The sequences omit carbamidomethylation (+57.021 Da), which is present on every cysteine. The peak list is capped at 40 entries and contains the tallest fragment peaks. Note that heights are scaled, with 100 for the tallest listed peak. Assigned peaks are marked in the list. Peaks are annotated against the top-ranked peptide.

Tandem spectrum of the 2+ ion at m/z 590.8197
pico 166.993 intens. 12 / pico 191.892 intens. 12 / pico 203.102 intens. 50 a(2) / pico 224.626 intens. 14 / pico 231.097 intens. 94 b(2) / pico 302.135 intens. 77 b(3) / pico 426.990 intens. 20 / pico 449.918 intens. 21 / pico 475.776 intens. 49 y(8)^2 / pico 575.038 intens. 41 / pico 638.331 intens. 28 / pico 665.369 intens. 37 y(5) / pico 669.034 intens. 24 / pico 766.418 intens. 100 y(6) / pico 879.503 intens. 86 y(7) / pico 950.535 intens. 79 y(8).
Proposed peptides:
- TEALTQSFRK	very likely
Monoisotopic mass: 1179.6248 Da | Precursor error: +0.1 ppm | Intensity explained: 77% | Bond coverage: 4 of 9 | Neutral mass: 1179.625 Da | Residues whose order the peaks leave open: T1-E2, Q6-K10

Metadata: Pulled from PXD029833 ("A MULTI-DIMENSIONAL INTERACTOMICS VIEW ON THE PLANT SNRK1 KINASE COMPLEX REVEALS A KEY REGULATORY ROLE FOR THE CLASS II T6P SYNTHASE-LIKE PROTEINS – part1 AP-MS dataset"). The origin of the sample is Arabidopsis thaliana. Peptides were generated by digestion with trypsin.